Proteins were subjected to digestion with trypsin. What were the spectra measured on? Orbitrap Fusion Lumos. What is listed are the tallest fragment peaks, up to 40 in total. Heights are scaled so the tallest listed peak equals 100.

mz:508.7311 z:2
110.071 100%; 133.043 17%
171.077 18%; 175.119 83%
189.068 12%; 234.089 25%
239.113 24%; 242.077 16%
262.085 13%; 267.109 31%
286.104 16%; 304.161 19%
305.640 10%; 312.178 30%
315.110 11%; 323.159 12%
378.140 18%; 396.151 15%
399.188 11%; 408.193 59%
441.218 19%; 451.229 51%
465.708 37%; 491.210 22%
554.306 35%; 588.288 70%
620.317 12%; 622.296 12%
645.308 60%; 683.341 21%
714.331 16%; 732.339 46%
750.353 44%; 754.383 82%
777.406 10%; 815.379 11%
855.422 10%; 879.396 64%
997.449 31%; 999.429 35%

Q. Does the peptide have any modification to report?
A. No modifications to list.

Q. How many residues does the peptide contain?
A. The peptide has 8 residues.

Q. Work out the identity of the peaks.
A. 175.119 (y1+ +R), 622.296 (y5+), 750.353 (y6+ +Q), 879.396 (y7+ +E), 267.109 (b2+ +HE), 732.339 (y6-H2O+), 378.140 (b3-NH3+), 239.113 (a2+), 110.071 (Imm-H)

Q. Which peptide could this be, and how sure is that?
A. HEQNFADR
Probability: 0.95

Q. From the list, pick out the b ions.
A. b2.